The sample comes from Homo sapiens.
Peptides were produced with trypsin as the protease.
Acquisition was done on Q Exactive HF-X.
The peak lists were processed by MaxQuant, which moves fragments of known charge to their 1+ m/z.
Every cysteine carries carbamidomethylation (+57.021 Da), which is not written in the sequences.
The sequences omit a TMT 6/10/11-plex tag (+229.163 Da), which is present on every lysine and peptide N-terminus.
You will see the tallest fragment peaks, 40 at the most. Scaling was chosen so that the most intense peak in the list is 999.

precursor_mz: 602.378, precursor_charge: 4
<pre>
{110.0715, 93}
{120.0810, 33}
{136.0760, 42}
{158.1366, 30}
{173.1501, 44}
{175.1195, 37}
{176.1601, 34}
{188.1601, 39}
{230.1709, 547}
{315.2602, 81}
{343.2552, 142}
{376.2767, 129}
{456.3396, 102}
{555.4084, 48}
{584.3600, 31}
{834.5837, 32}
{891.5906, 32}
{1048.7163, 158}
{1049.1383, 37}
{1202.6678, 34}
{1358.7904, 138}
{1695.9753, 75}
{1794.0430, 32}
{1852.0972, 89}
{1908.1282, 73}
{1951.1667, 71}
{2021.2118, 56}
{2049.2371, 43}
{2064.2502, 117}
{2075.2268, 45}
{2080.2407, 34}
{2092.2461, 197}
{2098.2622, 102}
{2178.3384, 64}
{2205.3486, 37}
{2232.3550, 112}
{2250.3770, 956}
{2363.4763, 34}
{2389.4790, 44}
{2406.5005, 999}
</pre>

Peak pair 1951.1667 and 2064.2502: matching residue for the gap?
A difference of 113.0835 is observed; it matches leucine or isoleucine (L/I), residue mass 113.0841.

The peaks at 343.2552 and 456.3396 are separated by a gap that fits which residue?
Gap 113.0844: leucine or isoleucine (L/I), residue mass 113.0841.

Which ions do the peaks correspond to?
- 230.1709: cleaved tag
- 315.2602: a1
- 343.2552: b1
- 376.2767: y1
- 456.3396: b2
- 555.4084: b3
- 834.5837: y3
- 1048.7163: y5
- 1358.7904: b8
- 1852.0972: y10
- 1951.1667: y11
- 2064.2502: y12
- 2406.5005: precursor

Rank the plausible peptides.
* LLVGNKCDLTTKK, near certain, 99%

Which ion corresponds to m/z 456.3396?
The signal at m/z 456.3396 corresponds to b2, namely the first 2 residues (LL), charge 1+.